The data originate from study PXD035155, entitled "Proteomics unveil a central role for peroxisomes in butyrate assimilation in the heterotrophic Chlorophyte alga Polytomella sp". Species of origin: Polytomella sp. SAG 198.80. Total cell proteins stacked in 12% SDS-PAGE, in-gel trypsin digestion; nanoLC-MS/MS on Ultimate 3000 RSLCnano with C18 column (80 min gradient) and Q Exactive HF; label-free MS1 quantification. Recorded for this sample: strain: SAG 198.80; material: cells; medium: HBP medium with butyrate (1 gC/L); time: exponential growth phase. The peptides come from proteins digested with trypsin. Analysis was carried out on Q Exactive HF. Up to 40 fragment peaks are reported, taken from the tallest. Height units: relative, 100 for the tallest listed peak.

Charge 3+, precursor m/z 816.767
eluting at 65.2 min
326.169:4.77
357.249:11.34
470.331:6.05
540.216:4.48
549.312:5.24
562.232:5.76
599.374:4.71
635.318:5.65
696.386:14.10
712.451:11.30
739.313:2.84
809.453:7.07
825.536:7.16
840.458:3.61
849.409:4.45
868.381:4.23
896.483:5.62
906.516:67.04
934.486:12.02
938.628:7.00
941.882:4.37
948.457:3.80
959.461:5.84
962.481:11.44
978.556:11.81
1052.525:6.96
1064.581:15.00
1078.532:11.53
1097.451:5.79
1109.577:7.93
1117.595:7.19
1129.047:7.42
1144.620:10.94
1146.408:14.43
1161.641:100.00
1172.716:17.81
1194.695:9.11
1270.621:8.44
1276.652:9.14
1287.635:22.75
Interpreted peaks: {"PID internal": 326.17, "y5": 549.31, "y6": 696.39, "y7": 809.45, "b8": 849.41, "y8": 906.52, "a9": 934.49, "b9": 962.48, "y10": 1064.58, "y11-NH3": 1144.62, "y11": 1161.64, "b12-NH3": 1270.62, "y12": 1276.65, "b12": 1287.64}
Ranked matches:
- QSLQAELGLPIDPSAPLFGFIGR, carrying a sodium ion in place of a proton (+21.982 Da) at an undetermined site (prob. 0.40)
Precursor neutral mass: 2447.279 Da